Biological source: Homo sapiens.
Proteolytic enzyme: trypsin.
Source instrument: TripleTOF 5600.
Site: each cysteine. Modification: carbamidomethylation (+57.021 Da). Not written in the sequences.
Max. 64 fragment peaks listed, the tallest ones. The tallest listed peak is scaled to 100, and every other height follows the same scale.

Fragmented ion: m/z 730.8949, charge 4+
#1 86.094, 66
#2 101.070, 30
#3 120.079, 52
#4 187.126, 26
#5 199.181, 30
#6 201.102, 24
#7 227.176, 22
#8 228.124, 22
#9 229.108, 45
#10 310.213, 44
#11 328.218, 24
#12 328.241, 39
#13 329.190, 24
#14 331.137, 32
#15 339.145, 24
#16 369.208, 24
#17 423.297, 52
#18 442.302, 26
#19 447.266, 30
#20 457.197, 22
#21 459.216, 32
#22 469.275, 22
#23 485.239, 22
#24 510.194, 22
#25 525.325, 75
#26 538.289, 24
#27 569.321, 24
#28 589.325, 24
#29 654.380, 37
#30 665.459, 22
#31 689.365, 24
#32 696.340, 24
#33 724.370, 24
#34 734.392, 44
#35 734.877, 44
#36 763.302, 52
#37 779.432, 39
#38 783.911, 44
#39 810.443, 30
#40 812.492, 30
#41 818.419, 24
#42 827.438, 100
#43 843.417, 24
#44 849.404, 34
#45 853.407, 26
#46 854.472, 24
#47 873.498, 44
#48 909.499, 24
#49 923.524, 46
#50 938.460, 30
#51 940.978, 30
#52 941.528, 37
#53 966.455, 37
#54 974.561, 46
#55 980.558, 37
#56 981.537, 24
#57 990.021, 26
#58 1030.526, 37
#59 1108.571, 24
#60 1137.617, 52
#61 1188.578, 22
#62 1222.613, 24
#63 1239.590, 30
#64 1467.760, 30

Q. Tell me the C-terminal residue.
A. Arginine, i.e. R.

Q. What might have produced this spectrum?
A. {"IITILEEEVQVSVCGLYTYGKPVPGR": "99%"}

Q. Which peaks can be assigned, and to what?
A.
y15++	827.438
y5+	525.325
imm(L/I)	86.094
b4-H2O+	423.297
y10+	1137.617
b8-H2O+	923.524
y9+	974.561
b3-H2O+	310.213
y13++	734.392
y14++	783.911
y8+	873.498
b8+	941.528
a2+	199.181
b7+	812.492
y17++	940.978
y13+	1467.760
b3+	328.218
y3+	329.190
y10++	569.321
y15-H2O++	818.419
y18-H2O++	981.537
b2+	227.176

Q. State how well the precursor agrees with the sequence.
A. Calc. m/z 730.8927, error +3.0 ppm.